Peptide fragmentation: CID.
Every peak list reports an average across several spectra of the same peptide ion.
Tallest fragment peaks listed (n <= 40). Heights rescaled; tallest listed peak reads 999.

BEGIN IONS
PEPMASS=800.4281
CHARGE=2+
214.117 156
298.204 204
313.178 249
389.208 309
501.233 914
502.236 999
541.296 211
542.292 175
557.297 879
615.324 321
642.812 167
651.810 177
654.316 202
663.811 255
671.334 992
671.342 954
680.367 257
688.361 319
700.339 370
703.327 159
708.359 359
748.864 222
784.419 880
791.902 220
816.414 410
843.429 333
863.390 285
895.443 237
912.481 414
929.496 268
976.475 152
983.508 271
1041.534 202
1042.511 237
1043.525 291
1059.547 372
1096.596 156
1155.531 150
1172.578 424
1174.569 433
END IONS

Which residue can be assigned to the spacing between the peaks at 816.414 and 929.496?
The residue mass of leucine or isoleucine (L/I) is 113.084, which matches the gap of 113.082.

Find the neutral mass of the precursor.
By the relation M = (m/z − 1.00728) × 2, M is 1598.842 Da.

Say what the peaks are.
{"671.334": "b(6)-NH3", "671.342": "y(6)", "784.419": "y(7)", "557.297": "y(5)", "1174.569": "y(10)", "912.481": "y(8)", "816.414": "b(7)", "1059.547": "y(9)", "708.359": "y(12)++", "688.361": "b(6)", "389.208": "y(3)", "1043.525": "b(9)", "929.496": "b(8)", "313.178": "int(ALQ)", "895.443": "y(8)-NH3", "1042.511": "y(9)-NH3", "791.902": "precursor-NH3++", "541.296": "b(5)", "298.204": "b(3)", "654.316": "y(6)-NH3", "651.810": "y(11)++", "642.812": "y(11)-H2O++"}

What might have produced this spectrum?
LALQDFQINPANQK (confident, 99%)

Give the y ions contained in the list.
y3, y5, y6, y7, y8, y9, y10, y11 and y12.